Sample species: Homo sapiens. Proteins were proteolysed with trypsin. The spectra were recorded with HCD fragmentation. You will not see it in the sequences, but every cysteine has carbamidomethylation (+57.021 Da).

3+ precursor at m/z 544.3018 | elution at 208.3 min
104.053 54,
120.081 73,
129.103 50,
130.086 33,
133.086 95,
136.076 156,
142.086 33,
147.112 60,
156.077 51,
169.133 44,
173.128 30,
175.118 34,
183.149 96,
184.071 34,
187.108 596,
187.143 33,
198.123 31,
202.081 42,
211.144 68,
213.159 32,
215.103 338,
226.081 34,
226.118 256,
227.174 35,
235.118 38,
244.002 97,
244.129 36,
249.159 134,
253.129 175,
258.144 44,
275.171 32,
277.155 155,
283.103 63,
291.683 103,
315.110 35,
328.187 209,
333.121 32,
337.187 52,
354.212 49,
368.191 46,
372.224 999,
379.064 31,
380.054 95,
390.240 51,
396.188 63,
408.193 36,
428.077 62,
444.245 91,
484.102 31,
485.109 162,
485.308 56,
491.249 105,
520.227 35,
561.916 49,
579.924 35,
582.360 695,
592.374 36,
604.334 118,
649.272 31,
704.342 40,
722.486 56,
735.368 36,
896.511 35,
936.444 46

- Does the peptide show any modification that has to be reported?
  No, none to report.

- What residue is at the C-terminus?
  Lysine, written K.

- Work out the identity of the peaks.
    147.11 y1+ +K
  275.17 y2+ +Q
  372.22 y3+ +P
  485.31 y4+ +L
  582.36 y5+ +P
  291.68 y5++
  896.51 y8+ +NSI
  215.10 b2+ +DV
  328.19 b3+ +L
  491.25 b4+ +Y
  604.33 b5+ +L
  735.37 b6+ +M
  936.44 b8+ +NS
  129.10 y1-H2O+
  130.09 y1-NH3+
  258.14 y2-NH3+
  354.21 y3-H2O+
  187.11 a2+
  183.15 IP-CO internal
  184.07 NS-H2O internal
  198.12 PQ-CO internal
  202.08 NS internal
  211.14 IP internal
  213.16 VL internal
  226.12 PQ internal
  249.16 LY-CO internal
  277.16 LY internal
  315.11 MNS-H2O internal
  333.12 MNS internal
  390.24 LYL internal
  408.19 YLM internal
  104.05 immonium M
  136.08 immonium Y

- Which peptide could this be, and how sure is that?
  - DVLYLMNSIPLPQK	confident

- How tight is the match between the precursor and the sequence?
  The deviation from the calculated m/z of 544.3006 is +2.2 ppm.

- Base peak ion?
  m/z 372.224 represents y3+, namely the last 3 residues (PQK), charge 1+.

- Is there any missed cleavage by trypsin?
  No missed sites.